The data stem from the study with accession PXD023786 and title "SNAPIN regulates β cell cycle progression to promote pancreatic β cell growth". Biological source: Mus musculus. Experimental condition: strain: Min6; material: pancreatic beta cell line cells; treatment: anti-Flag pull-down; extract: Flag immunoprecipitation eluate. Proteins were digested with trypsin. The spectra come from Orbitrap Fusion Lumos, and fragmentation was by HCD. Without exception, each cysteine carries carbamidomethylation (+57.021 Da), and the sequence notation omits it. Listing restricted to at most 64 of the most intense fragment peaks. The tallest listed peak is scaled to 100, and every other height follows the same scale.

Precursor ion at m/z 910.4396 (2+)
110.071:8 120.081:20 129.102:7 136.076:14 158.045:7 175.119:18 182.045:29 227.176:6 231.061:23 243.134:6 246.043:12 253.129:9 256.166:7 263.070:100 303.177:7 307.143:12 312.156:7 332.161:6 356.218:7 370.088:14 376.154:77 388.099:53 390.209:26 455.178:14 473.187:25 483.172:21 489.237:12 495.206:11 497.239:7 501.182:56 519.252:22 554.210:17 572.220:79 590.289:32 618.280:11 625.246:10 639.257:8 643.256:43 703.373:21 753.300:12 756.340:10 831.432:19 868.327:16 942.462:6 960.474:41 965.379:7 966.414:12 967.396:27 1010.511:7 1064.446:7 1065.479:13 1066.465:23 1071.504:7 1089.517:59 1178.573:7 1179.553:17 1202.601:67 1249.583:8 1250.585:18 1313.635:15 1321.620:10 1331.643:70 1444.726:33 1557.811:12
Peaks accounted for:
y1: 175.119
y2: 303.177
y3: 390.209
y4: 519.252
y5: 590.289
y6: 703.373
y7: 831.432
y8: 960.474
y9: 1089.517
y10: 1202.601
y11: 1331.643
y12: 1444.726
y13: 1557.811
b2: 263.070
b3: 376.154
b4: 489.237
b5: 618.280
y8-H2O: 942.462
y9-H2O: 1071.504
y11-H2O: 1313.635
b3-CH4SO: 312.156
int(LL): 227.176
int(LE): 243.134
int(LLE): 356.218
Peptide: DM[Oxidation]LLELEEQLAESQR (prob. 99%)
Mods: oxidation on M2; Chemical formula: C75H126N20O30S; Calculated monoisotopic mass: 1818.8669 Da; Precursor mass error: -1.3 ppm; Protein match: Leucine-rich repeat flightless-interacting protein 1 (Lrrfip1, Q3UZ39); Taxon: Mus musculus; Measured neutral mass: 1818.865 Da; Residues the ladder does not order: D1-M2